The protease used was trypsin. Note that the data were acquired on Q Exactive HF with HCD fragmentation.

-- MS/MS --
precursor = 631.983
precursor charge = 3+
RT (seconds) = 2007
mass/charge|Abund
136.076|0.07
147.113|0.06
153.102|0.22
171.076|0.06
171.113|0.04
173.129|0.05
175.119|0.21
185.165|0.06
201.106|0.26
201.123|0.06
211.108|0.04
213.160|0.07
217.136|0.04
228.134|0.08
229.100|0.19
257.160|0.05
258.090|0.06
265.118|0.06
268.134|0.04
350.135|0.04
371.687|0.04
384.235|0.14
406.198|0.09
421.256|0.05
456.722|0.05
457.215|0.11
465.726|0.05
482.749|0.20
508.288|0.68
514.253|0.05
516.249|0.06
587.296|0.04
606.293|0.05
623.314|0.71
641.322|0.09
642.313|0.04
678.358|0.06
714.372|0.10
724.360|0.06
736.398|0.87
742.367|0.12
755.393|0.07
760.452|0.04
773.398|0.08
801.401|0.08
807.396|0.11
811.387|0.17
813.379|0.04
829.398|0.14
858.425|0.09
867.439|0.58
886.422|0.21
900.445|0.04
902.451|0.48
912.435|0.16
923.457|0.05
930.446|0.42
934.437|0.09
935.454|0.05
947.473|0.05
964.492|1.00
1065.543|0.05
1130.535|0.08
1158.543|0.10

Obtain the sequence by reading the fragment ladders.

A precursor at m/z 631.983 with charge 3+ means a neutral mass of 1892.927 Da.

y ladder, starting at 19.018 for water plus a proton, read from the C-terminus:
y1 175.119: +156.101 = R
y3 421.256: +246.137 = a gap that could be F + V
y4 508.288: +87.032 = S
y5 623.314: +115.026 = D
y6 736.398: +113.084 = L/I
y7 867.439: +131.041 = M
y8 964.492: +97.053 = P
y9 1065.543: +101.051 = T
Remainder from the last y ion to MH+: 828.39 = an open gap

Start at 1.007 (a proton) and follow the b series from the N-terminus:
b2 228.134: +227.127 = a gap that could be A + R, or L/I + N, or Q + V
b3 384.235: +156.101 = R
b5 641.322: +257.087 = a gap that could be C(+57.02) + P, or E + Q
b6 742.367: +101.045 = T
b7 829.398: +87.031 = S
b8 930.446: +101.048 = T
b10 1158.543: +228.097 = a gap that could be D + L/I, or E + V, or M + P, or N + N

That gives [227.127]R[257.087]TSTPMLDS[246.137]R; these steps do not settle the rest. Read L as L or I.

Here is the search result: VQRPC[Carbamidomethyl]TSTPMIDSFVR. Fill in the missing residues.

227.127 Da is VQ, whose residues add up to 227.127.
257.087 Da is PC[Carbamidomethyl], whose residues add up to 257.083.
246.137 Da is FV, whose residues add up to 246.137.
Calculated mass 1892.924 Da; observed 1892.927 Da.

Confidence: secure
Identified fragments:
| m/z | ion |
|---|---|
| 175.119 | y1 |
| 201.106 | internal PM-CO |
| 211.108 | b2-NH3 |
| 228.134 | b2 |
| 229.100 | internal PM |
| 257.160 | y2-NH3 |
| 258.090 | internal PC[Carbamidomethyl] |
| 350.135 | internal DSF |
| 371.687 | b6^2+ |
| 384.235 | b3 |
| 406.198 | b7-H2O^2+ |
| 421.256 | y3 |
| 456.722 | b8-H2O^2+ |
| 457.215 | b8-NH3^2+ |
| 465.726 | b8^2+ |
| 482.749 | y8^2+ |
| 508.288 | y4 |
| 514.253 | b9^2+ |
| 606.293 | y5-NH3 |
| 623.314 | y5 |
| 641.322 | b5 |
| 714.372 | a6 |
| 724.360 | b6-H2O |
| 736.398 | y6 |
| 742.367 | b6 |
| 801.401 | a7 |
| 811.387 | b7-H2O |
| 829.398 | b7 |
| 867.439 | y7 |
| 902.451 | a8 |
| 912.435 | b8-H2O |
| 930.446 | b8 |
| 947.473 | y8-NH3 |
| 964.492 | y8 |
| 1065.543 | y9 |
| 1158.543 | b10 |